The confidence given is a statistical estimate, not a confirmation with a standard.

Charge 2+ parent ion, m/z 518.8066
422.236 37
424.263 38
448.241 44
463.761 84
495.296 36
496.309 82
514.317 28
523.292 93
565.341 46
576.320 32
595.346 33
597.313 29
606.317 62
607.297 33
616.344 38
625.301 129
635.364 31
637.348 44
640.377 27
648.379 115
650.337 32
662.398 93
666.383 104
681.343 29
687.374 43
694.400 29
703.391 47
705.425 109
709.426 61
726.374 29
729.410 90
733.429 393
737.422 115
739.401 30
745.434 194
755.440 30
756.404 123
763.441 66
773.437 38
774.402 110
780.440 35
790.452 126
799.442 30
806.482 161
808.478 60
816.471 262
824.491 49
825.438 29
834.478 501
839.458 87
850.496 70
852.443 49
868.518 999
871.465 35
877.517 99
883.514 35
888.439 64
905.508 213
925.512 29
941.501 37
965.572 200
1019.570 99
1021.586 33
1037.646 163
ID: APPRTPLTAL
Match confidence: secure
Molecular formula: C47H81N13O13 | Theoretical neutral mass: 1035.6077 Da | Error: -8.7 ppm | Bonds covered: 6 of 9 | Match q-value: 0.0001 | Protein match: DNA-binding protein inhibitor ID-4 (ID4, P47928) | Residues: 134-143 | Organism: Homo sapiens | Residues the ladder does not order: P3-T5, P6-L7
Assigned peaks: 868.52 y8; 834.48 b8; 733.43 b7; 816.47 b8-H2O; 905.51 b9; 965.57 y9; 806.48 a8; 705.43 a7; 666.38 int(PRTPLT); 877.52 a9; 662.40 int(PPRTPL); 523.29 b5; 496.31 y5-H2O; 850.50 y8-H2O; 565.34 int(PRTPL); 495.30 a5; 514.32 y5

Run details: The sample under study is from Homo sapiens. Note that the peptides were measured with no protease digestion. Tandem mass spectra were obtained on Bruker Daltonics timsTOF series.